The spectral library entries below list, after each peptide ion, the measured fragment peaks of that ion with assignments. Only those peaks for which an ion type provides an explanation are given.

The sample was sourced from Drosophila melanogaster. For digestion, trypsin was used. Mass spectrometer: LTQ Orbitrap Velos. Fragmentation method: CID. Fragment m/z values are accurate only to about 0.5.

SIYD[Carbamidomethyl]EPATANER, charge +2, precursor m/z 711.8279
1223.55 Th, 54 y10 isotope
1222.50 Th, 70 y10
1060.51 Th, 60 y9 isotope
1059.46 Th, 176 y9
1005.52 Th, 27 b9
934.57 Th, 28 b8
888.49 Th, 88 y8 isotope
887.44 Th, 246 y8
833.44 Th, 41 b7
759.44 Th, 324 y7 isotope
758.46 Th, 999 y7
666.35 Th, 45 b5 isotope
665.34 Th, 149 b5
661.46 Th, 54 y6
648.38 Th, 28 b5-H2O isotope
647.33 Th, 143 b5-H2O
637.40 Th, 63 a5
611.98 Th, 699 y10++
603.04 Th, 108 y10-H2O++
591.48 Th, 38 y5 isotope
590.34 Th, 131 y5
572.44 Th, 36 y5-H2O
536.24 Th, 67 b4
530.48 Th, 50 y9++
518.24 Th, 45 b4-H2O
489.40 Th, 118 y4
418.31 Th, 67 y3
364.25 Th, 35 b3
336.23 Th, 107 a3
Reliability: 90%

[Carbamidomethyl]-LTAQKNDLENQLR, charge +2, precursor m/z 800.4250
1328.78 Th, 211 y11
1257.72 Th, 151 y10
1240.75 Th, 122 y10-NH3
1130.70 Th, 300 y9 isotope
1129.67 Th, 504 y9
1002.57 Th, 498 y8 isotope
1001.57 Th, 999 y8
984.64 Th, 97 y8-NH3
888.51 Th, 205 y7 isotope
887.54 Th, 338 y7
829.55 Th, 98 b7 isotope
828.53 Th, 242 b7
773.65 Th, 337 y6 isotope
772.56 Th, 687 y6
715.65 Th, 331 y12++
665.17 Th, 353 y11++
660.53 Th, 117 y5 isotope
659.48 Th, 277 y5
565.53 Th, 170 y9++
530.38 Th, 392 y4
471.37 Th, 113 b4
325.29 Th, 131 b3-H2O
Reliability: 85%